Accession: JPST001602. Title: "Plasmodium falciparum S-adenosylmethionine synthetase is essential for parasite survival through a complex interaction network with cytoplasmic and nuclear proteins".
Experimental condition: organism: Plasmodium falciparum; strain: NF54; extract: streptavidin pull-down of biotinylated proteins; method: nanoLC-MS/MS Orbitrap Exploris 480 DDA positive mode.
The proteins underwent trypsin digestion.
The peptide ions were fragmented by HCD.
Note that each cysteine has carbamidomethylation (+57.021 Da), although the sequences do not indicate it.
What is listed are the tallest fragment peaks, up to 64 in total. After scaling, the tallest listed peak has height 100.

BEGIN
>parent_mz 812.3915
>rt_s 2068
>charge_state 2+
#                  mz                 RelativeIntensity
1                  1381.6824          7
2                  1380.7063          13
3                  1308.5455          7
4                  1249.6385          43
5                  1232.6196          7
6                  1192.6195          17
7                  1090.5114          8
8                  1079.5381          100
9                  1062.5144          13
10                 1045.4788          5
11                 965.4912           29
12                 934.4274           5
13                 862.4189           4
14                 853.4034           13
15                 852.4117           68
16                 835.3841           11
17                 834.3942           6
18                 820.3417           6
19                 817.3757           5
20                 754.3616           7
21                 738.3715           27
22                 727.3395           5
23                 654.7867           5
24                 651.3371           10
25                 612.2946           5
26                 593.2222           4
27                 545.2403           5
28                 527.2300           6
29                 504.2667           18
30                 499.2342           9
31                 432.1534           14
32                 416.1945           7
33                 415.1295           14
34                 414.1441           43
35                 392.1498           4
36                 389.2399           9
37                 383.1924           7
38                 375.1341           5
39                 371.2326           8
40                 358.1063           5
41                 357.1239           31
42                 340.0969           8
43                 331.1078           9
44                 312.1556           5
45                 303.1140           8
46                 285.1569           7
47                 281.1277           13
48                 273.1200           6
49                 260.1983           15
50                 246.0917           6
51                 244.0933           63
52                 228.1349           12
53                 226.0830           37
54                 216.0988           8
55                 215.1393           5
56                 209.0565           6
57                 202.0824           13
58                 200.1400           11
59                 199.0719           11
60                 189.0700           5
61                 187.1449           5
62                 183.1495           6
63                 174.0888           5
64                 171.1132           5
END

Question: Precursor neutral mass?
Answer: Subtract 1.00728 from the m/z and multiply the result by 2: 1622.768 Da.

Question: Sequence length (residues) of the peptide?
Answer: Residues: 14.

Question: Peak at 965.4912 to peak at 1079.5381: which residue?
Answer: Measured gap 114.0469 versus residue mass 114.0429: a match to asparagine (N).

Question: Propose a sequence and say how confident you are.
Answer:
- ENMGININSFDELK 0.99

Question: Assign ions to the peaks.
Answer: 171.1132 -> int. GI, 174.0888 -> int. NS-CO, 189.0700 -> int. MG, 200.1400 -> int. IN-CO, 202.0824 -> int. NS, 216.0988 -> a2, 226.0830 -> b2-H2O, 228.1349 -> int. IN, 244.0933 -> b2, 246.0917 -> int. NM, 260.1983 -> y2, 285.1569 -> int. GIN, 303.1140 -> int. NMG, 357.1239 -> b3-H2O, 358.1063 -> b3-NH3, 371.2326 -> y3-H2O, 375.1341 -> b3, 389.2399 -> y3, 414.1441 -> b4-H2O, 415.1295 -> b4-NH3, 416.1945 -> int. NMGI, 432.1534 -> b4, 504.2667 -> y4, 527.2300 -> b5-H2O, 545.2403 -> b5, 651.3371 -> y5, 738.3715 -> y6, 754.3616 -> b7-H2O, 834.3942 -> y7-H2O, 835.3841 -> y7-NH3, 852.4117 -> y7, 965.4912 -> y8, 1062.5144 -> y9-NH3, 1079.5381 -> y9, 1192.6195 -> y10, 1232.6196 -> y11-NH3, 1249.6385 -> y11

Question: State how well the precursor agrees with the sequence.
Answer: Theoretical m/z = 812.3878, thus error = +4.6 ppm.

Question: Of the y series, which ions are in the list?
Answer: y2, y3, y4, y5, y6, y7, y8, y9, y10 and y11.

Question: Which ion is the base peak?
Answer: The identity of the m/z 1079.5381 peak is y9: the last 9 residues (NINSFDELK), charge 1+.